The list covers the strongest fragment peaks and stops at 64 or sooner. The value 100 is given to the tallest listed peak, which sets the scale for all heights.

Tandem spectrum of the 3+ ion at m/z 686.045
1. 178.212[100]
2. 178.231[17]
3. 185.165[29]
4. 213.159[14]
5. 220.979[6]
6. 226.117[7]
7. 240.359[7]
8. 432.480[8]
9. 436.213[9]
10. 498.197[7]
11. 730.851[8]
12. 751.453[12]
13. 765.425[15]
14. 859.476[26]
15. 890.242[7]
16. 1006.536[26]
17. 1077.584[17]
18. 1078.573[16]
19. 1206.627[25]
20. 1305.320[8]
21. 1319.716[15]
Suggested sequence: IVEANPLLEAFGNAK(+114.04)TVR (probable, 90%)
Mods: a diglycine remnant of ubiquitin on K15
Formula: C91H150N26O28
Share of listed intensity explained: 44%
Cleavages seen: 7 of 17
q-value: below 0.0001
Interpreted peaks: 185.165 a2, 213.159 b2, 765.425 y13++, 859.476 y7, 1006.536 y8, 1077.584 y9, 1206.627 y10, 1319.716 y11

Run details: Origin (species): Homo sapiens. Experimental condition: strain: HEK293T; material: cells; extract: K-ε-GG ubiquitin remnant peptide enrichment. Proteins were proteolysed with trypsin. Mass spectrometer Orbitrap Fusion Lumos, fragmentation HCD.